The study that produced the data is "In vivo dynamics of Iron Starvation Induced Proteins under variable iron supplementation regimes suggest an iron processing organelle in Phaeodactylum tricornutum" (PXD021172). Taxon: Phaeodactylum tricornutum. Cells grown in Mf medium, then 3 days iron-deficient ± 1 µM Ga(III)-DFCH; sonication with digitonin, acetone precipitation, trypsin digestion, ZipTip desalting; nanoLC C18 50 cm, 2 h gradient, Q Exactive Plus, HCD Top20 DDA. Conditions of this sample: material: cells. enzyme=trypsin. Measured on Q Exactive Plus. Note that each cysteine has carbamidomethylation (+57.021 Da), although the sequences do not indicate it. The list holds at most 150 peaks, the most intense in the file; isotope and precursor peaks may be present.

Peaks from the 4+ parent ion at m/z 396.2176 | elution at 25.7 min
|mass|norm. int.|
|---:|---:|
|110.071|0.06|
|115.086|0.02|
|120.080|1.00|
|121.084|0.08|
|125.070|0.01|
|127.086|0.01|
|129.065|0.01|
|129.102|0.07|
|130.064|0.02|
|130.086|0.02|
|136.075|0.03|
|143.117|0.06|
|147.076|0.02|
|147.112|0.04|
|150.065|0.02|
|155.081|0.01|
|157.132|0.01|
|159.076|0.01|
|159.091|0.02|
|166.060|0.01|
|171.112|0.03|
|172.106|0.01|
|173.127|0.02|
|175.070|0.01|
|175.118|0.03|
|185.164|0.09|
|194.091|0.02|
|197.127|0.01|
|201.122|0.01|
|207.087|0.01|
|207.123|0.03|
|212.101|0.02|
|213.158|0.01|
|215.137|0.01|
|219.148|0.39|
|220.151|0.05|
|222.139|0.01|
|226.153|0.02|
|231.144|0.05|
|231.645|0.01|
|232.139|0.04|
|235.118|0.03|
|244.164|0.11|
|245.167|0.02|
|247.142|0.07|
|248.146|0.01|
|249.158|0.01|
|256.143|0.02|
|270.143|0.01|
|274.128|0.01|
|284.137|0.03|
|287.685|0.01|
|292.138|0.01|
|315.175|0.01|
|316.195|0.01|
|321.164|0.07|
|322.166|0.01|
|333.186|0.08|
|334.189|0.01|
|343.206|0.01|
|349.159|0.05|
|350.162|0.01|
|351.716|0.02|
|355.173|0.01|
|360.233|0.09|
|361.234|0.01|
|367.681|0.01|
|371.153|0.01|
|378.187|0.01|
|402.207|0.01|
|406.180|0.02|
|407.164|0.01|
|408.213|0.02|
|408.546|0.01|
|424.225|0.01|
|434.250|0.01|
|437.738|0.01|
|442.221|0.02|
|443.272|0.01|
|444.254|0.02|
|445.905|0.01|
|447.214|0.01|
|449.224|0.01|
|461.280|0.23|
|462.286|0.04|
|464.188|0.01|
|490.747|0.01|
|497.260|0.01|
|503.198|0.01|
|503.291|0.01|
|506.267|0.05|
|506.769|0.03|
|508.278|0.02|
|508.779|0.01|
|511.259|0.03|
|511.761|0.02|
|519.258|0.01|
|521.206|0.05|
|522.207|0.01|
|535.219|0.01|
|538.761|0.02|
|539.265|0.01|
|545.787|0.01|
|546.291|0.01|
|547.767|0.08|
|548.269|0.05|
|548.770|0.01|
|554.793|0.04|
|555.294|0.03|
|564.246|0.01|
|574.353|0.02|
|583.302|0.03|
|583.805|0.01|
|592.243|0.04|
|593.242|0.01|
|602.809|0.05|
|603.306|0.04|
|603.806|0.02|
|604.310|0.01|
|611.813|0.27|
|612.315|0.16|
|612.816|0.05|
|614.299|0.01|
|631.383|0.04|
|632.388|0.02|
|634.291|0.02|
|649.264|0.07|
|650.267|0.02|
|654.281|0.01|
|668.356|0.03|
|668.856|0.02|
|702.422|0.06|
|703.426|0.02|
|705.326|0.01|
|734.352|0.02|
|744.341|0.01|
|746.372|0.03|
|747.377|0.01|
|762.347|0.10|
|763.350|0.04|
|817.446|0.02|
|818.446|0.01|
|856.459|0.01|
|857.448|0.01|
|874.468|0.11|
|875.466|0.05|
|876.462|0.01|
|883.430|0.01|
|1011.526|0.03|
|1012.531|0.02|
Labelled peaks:
imm H	110.071
imm F	120.080
imm F isotope	121.084
internal GP-CO	127.086
internal AG	129.065
y1-H2O	129.102
y1-NH3	130.086
internal IG-CO	143.117
y1	147.112
internal GP	155.081
internal TG	159.076
internal IG	171.112
y3-NH3++	172.106
internal VI-CO	185.164
internal LT-H2O	197.127
internal PH-CO	207.123
internal GGP	212.101
internal VI	213.158
internal LT	215.137
a2	219.148
a2 isotope	220.151
y4-H2O++	222.139
y4++	231.144
y4++ isotope	231.645
internal PH	235.118
b2	247.142
b2 isotope	248.146
y5++	287.685
internal GPH	292.138
internal TGR	315.175
y6++	316.195
y3-NH3	343.206
internal GGPH	349.159
internal GGPH isotope	350.162
y7++	351.716
y3	360.233
y3 isotope	361.234
internal PHGD	407.164
y13+++	408.213
y13+++ isotope	408.546
y9++	437.738
y4-H2O	443.272
y4-NH3	444.254
y14+++	445.905
y4	461.280
y4 isotope	462.286
y10-H2O++	497.260
y10++	506.267
y10++ isotope	506.769
internal PHGDAG	535.219
y11-H2O++	545.787
y11-H2O++ isotope	546.291
y11++	554.793
y11++ isotope	555.294
y12++	583.302
y12++ isotope	583.805
b13-H2O++	602.809
b13-H2O++ isotope	603.306
b13-H2O++ 2nd isotope	603.806
b13-H2O++ 3rd isotope	604.310
b13++	611.813
b13++ isotope	612.315
b13++ 2nd isotope	612.816
y6	631.383
y6 isotope	632.388
y14++	668.356
y14++ isotope	668.856
y7	702.422
y7 isotope	703.426
y8	817.446
y8 isotope	818.446
y9-H2O	856.459
y9-NH3	857.448
y9	874.468
y9 isotope	875.466
y9 2nd isotope	876.462
y10	1011.526
y10 isotope	1012.531
Sequences that fit:
- FVIGGPHGDAGLTGRK | 0.99
PTMs: none | Calculated monoisotopic mass: 1580.8423 Da | Precursor error: -0.6 ppm | Share of listed intensity explained: 72% | Cleavages seen: 13 of 15 | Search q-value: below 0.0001 | Organism: Phaeodactylum tricornutum | Measured neutral mass: 1580.841 Da